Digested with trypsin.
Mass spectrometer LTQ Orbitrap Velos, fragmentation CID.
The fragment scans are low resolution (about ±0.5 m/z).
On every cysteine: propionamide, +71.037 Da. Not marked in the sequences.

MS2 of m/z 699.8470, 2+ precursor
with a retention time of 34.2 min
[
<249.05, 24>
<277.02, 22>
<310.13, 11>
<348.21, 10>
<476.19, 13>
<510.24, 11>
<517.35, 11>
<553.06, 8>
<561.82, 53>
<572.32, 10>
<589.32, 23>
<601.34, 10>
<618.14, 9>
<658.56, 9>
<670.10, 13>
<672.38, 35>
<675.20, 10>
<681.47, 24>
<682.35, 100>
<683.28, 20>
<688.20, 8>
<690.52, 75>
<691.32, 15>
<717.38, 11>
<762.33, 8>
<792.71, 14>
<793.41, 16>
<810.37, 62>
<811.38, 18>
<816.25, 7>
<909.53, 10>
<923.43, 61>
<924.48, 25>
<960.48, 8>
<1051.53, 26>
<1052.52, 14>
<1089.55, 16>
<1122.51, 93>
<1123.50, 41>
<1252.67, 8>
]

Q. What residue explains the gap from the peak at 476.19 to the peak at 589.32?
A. The separation is 113.13, consistent with leucine or isoleucine (L/I) at residue mass 113.08.

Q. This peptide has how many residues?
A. The peptide has 12 residues.

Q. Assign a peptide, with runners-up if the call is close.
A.
1) YIAQLQGDAEYK (prob. 99%)

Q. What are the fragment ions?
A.
y2	310.13
y4	510.24
y6	682.35
y7	810.37
y8	923.43
y9	1051.53
y10	1122.51
y10^2+	561.82
b2	277.02
b3	348.21
b4	476.19
b5	589.32
b6	717.38
b9	960.48
b10	1089.55
b11	1252.67
y7-17	793.41
y9-18^2+	517.35
y10-18^2+	553.06
b5-17	572.32
a2	249.05
prec-18^2+	690.52
y6 isotope	683.28
y7 isotope	811.38
y8 isotope	924.48
y9 isotope	1052.52
y10 isotope	1123.50